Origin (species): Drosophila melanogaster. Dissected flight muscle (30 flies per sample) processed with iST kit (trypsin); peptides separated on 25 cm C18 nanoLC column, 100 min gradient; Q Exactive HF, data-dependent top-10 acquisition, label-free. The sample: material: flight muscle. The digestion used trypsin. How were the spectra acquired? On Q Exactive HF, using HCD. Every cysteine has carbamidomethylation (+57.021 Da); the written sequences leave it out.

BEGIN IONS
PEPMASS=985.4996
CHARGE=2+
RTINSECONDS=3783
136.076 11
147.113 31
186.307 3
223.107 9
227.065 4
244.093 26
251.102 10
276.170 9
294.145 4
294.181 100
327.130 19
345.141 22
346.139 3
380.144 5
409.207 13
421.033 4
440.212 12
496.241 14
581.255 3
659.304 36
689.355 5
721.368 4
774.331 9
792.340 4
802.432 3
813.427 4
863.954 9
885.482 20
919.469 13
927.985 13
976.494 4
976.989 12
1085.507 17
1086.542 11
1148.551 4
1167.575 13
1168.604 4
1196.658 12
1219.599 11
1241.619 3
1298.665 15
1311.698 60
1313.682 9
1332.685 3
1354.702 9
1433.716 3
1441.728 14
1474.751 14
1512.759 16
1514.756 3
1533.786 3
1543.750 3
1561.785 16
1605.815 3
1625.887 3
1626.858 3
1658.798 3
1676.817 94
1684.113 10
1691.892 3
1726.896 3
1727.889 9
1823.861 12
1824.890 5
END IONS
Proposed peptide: DQTLASLRPTLDYSDFK [99%]
Molecular formula: C87H136N22O30 | Error: +2.7 ppm | Share of listed intensity explained: 82% | Cleavages seen: 14 of 16 | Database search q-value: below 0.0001 | Protein: Trifunctional enzyme subunit alpha, mitochondrial (Mtpalpha, Q9V397) | Residues: 435-451 | Observed mass: 1968.985 Da | Order not fixed by the main ion series: P9-L11
Assignments: 136.08 [immonium Y], 147.11 [y1+], 223.11 [internal YS-CO], 227.07 [b2-NH3+], 244.09 [b2+], 251.10 [internal YS], 276.17 [y2-H2O+], 294.18 [y2+], 327.13 [b3-H2O+], 345.14 [b3+], 409.21 [y3+], 440.21 [b4-H2O+], 496.24 [y4+], 659.30 [y5+], 721.37 [y12++], 774.33 [y6+], 813.43 [y14++], 863.95 [y15++], 885.48 [b8+], 919.47 [y16-NH3++], 927.99 [y16++], 976.49 [precursor-H2O++], 976.99 [precursor-NH3++], 1085.51 [y9+], 1196.66 [b11+], 1241.62 [y10+], 1311.70 [b12+], 1354.70 [y11+], 1441.73 [y12+], 1474.75 [b13+], 1512.76 [y13+], 1533.79 [a14+], 1561.79 [b14+], 1658.80 [b15-H2O+], 1676.82 [b15+], 1726.90 [y15+], 1823.86 [b16+]